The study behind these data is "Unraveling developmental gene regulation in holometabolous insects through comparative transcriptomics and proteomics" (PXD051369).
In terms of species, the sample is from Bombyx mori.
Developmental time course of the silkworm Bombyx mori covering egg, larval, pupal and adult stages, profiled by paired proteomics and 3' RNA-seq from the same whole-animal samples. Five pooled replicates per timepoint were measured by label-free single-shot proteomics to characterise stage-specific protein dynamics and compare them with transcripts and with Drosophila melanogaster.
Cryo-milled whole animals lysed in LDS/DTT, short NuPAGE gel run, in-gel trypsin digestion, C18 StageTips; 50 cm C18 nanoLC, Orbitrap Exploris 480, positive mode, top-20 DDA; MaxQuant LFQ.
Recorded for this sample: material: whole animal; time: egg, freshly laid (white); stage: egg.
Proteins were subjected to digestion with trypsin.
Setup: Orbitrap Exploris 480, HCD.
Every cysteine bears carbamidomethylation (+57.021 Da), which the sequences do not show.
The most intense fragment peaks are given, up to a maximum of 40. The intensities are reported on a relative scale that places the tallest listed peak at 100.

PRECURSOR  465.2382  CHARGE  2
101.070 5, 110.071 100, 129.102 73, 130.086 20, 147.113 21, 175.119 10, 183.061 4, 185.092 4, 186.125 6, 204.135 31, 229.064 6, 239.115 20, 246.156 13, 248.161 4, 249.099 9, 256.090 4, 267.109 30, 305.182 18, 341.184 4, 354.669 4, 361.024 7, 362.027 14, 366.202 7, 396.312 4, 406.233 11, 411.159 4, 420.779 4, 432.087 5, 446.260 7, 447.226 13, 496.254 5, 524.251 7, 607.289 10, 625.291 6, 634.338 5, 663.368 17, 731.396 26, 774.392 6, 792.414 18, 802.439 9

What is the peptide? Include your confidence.
  HEGSLTTGK | 0.99

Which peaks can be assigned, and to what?
147.113 [y1]; 204.135 [y2]; 305.182 [y3]; 406.233 [y4]; 663.368 [y7]; 792.414 [y8]; 267.109 [b2]; 411.159 [b4]; 524.251 [b5]; 625.291 [b6]; 129.102 [y1-H2O]; 130.086 [y1-NH3]; 186.125 [y2-H2O]; 774.392 [y8-H2O]; 249.099 [b2-H2O]; 607.289 [b6-H2O]; 354.669 [b7-H2O²⁺]; 239.115 [a2]; 496.254 [a5]; 110.071 [H immonium]

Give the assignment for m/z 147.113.
The ion observed at m/z 147.113 is y1. It represents the last residue (K), charge 1+.

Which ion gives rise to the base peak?
m/z 110.071 is H immonium: the immonium ion of histidine.